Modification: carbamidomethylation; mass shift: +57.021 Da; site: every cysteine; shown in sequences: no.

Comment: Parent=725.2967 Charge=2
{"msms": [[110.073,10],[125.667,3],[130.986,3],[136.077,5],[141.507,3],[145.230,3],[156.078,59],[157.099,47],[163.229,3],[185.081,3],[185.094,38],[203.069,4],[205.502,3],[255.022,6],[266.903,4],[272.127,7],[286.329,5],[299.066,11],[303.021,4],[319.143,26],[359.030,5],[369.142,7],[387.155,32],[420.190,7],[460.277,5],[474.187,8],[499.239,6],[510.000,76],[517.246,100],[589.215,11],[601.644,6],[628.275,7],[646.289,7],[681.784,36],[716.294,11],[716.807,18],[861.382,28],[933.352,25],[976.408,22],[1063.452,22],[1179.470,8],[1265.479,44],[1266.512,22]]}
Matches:
1. SPSDSDSQEPTYH, 0.99
Modified residues: none
Source protein: Fc receptor-like protein 5 (FCRL5, Q96RD9)
Location: 888-900
Organism: Homo sapiens
Measured neutral mass: 1448.579 Da
Order taken from the database: S7-Q8
Fragment ions:
m/z 156.078: y1 +H
m/z 319.143: y2 +Y
m/z 420.190: y3 +T
m/z 517.246: y4 +P
m/z 646.289: y5 +E
m/z 861.382: y7 +SQ
m/z 976.408: y8 +D
m/z 1063.452: y9 +S
m/z 681.784: y12²⁺ +PSD
m/z 185.094: b2 +SP
m/z 272.127: b3 +S
m/z 387.155: b4 +D
m/z 474.187: b5 +S
m/z 589.215: b6 +D
m/z 933.352: b9 +SQE
m/z 499.239: y4-H2O
m/z 628.275: y5-H2O
m/z 369.142: b4-H2O
m/z 157.099: a2
m/z 716.294: parent-H2O²⁺
m/z 203.069: internal SD
m/z 110.073: Imm-H
m/z 136.077: Imm-Y

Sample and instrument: The biological material was derived from Homo sapiens. Precursor fragmentation: HCD.